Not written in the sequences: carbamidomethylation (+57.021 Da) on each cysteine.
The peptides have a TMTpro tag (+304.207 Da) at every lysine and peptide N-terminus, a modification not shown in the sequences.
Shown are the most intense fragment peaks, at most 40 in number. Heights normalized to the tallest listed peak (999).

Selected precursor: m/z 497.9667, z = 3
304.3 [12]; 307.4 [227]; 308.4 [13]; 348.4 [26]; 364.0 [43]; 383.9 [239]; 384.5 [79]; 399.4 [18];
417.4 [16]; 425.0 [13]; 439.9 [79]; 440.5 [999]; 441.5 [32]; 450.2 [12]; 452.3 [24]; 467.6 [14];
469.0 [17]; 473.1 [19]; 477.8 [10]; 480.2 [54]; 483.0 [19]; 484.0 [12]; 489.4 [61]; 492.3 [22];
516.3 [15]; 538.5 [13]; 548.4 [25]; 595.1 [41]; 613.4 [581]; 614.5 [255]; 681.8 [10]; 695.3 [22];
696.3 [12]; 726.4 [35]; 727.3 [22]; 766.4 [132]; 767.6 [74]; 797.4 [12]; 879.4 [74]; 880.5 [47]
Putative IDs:
#1 TAAFALPVLER, 99%
PTMs: only the fixed ones | Mass error: +0.1 ppm | Protein: Probable ATP-dependent RNA helicase DDX27 (DDX27, Q96GQ7) | Order not shown by the fragments: T1-A3, P7-L9, E10-R11
Interpreted peaks: [(613.4, "y(5)"), (307.4, "y(5) 2+"), (726.4, "y(6)"), (364.0, "y(6) 2+"), (548.4, "b(3)"), (695.3, "b(4)"), (766.4, "b(5)"), (383.9, "b(5) 2+"), (879.4, "b(6)"), (440.5, "b(6) 2+"), (595.1, "b(9) 2+"), (614.5, "y(5) M+1"), (696.3, "b(4) M+1"), (767.6, "b(5) M+1"), (880.5, "b(6) M+1")]

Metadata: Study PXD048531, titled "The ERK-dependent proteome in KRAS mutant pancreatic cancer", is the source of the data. Sample source (organism): Homo sapiens. Conditions of this sample: material: cultured cells; health: pancreatic ductal adenocarcinoma (KRAS mutant); extract: total peptides (global proteome); multiplexed conditions: SCH772984 1 uM vs vehicle (DMSO), 1 h and 24 h; fraction: 15. enzyme=trypsin. The measurements used Orbitrap Fusion Lumos as the mass spectrometer and CID for fragmentation. The fragment scans are low resolution (about ±0.5 m/z).